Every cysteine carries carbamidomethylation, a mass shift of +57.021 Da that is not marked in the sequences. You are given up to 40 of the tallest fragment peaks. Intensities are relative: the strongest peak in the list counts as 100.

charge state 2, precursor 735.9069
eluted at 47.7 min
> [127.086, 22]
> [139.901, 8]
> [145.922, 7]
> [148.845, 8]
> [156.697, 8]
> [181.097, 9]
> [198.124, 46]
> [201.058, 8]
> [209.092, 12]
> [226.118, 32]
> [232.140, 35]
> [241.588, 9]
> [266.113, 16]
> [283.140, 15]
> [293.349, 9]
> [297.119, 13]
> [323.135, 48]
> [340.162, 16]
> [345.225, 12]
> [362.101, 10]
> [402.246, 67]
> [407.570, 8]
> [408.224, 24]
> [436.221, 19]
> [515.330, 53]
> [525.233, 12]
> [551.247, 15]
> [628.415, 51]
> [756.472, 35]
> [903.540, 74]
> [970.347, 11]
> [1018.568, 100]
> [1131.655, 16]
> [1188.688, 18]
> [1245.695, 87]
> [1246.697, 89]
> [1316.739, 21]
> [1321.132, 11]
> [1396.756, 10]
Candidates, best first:
1. [+26.0157]-QAGGLDFQLLGIGR: 40%
Peaks accounted for: 1018.57 (y9); 1246.70 (y12 13C); 1245.70 (y12); 903.54 (y8); 402.25 (y4); 515.33 (y5); 628.42 (y6); 323.14 (b4-17); 198.12 (a2); 756.47 (y7); 232.14 (y2); 226.12 (b2); 127.09 (a1); 1316.74 (y13); 436.22 (b5-17); 340.16 (b4); 1131.66 (y10); 266.11 (b3-17); 283.14 (b3); 551.25 (b6-17); 345.23 (y3); 209.09 (b2-17)

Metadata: Species sampled: Flavobacterium johnsoniae UW101. Sample conditions: strain: UW101; extract: SDS-PAGE gel bands, trypsin digest. Cleavage enzyme: trypsin. The experiment used Orbitrap Fusion Lumos as its mass spectrometer.